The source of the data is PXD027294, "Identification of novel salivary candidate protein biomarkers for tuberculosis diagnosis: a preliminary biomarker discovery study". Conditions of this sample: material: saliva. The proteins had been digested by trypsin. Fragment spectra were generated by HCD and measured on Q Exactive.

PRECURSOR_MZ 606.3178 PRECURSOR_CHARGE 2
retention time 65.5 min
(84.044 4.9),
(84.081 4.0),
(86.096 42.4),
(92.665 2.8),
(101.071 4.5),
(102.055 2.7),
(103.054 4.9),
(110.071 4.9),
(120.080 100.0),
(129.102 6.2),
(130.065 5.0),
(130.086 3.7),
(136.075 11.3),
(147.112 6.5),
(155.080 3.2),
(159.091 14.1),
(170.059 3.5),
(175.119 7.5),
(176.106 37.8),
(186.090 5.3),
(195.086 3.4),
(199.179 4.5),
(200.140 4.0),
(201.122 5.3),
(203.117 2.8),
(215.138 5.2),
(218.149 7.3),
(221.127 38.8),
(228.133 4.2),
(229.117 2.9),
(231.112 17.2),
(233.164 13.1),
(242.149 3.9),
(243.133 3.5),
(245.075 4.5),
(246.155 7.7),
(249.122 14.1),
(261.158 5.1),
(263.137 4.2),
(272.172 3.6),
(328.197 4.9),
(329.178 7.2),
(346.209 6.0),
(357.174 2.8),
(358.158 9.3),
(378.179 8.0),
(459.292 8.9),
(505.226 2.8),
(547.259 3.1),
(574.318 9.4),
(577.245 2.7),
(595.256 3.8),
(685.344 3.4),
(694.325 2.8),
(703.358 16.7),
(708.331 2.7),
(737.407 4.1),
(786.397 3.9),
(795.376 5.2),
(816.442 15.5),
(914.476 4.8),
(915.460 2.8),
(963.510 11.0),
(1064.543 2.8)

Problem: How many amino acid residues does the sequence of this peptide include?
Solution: 10 amino acid residues.

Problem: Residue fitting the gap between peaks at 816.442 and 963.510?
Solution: Spacing 147.068 -> phenylalanine (F), residue mass 147.068.

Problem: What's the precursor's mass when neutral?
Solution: Mass (neutral) 1210.621 Da, computed as (m/z − 1.00728) × 2.

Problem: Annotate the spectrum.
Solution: 147.112 = y1 +K, 218.149 = y2 +A, 346.209 = y3 +Q, 459.292 = y4 +L, 574.318 = y5 +D, 703.358 = y6 +E, 816.442 = y7 +L, 963.510 = y8 +F, 249.122 = b2 +FT, 129.102 = y1-H2O, 130.086 = y1-NH3, 200.140 = y2-H2O, 201.122 = y2-NH3, 328.197 = y3-H2O, 329.178 = y3-NH3, 685.344 = y6-H2O, 231.112 = b2-H2O, 378.179 = b3-H2O, 221.127 = a2, 215.138 = internal LE-CO, 229.117 = internal DL, 233.164 = internal FL-CO, 242.149 = internal LQ, 243.133 = internal LE, 245.075 = internal ED, 261.158 = internal FL, 357.174 = internal DLQ, 358.158 = internal LED, 505.226 = internal FLED, 84.044 = imm(E-H2O), 84.081 = imm(K-NH3), 86.096 = imm(L/I), 101.071 = imm(Q), 102.055 = imm(E), 120.080 = imm(F)

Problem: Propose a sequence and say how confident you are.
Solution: FTFLEDLQAK
How sure: 0.99
Runners-up: nothing close

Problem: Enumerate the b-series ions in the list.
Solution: b2.

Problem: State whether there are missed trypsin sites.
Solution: There are none.

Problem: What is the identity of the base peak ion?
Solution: What appears at m/z 120.080 is imm(F), namely the immonium ion of phenylalanine.

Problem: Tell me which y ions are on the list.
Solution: y1, y2, y3, y4, y5, y6, y7 and y8.